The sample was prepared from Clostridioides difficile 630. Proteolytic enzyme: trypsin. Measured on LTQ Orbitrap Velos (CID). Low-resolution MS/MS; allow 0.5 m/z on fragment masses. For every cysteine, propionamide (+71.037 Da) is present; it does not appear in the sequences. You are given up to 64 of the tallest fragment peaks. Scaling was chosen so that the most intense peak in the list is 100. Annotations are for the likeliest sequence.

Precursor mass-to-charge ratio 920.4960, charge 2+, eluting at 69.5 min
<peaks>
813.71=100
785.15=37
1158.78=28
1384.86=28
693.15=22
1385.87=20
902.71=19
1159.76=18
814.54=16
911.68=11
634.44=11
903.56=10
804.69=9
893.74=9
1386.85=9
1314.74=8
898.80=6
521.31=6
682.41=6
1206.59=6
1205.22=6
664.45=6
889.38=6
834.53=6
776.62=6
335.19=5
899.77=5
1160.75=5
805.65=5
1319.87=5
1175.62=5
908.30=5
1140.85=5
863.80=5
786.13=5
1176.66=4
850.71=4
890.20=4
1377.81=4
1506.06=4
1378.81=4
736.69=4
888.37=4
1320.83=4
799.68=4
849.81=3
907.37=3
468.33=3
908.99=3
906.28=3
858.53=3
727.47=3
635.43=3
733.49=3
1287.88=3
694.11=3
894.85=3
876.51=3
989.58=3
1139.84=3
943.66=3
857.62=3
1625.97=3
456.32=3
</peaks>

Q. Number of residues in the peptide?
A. It has 17 residues.

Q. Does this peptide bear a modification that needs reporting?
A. No, there is none to report.

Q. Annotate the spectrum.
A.
- 335.19: y3+
- 456.32: b5+
- 521.31: y4+
- 634.44: y5+
- 635.43: y5+ M+1
- 664.45: b7-H2O+
- 682.41: b7+
- 693.15: y12++
- 733.49: y6+
- 785.15: y14++
- 804.69: y15-H2O++
- 813.71: y15++
- 834.53: y7+
- 876.51: b9-NH3+
- 911.68: p-H2O++
- 989.58: b10-NH3+
- 1140.85: y10-H2O+
- 1158.78: y10+
- 1159.76: y10+ M+1
- 1206.59: b12+
- 1287.88: y11+
- 1319.87: b13+
- 1320.83: b13+ M+1
- 1384.86: y12+
- 1385.87: y12+ M+1
- 1625.97: y15+

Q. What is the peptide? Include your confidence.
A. TLGPSPEPNLTVLWSTK
Probability correct: 0.99
Alternative assignments: none close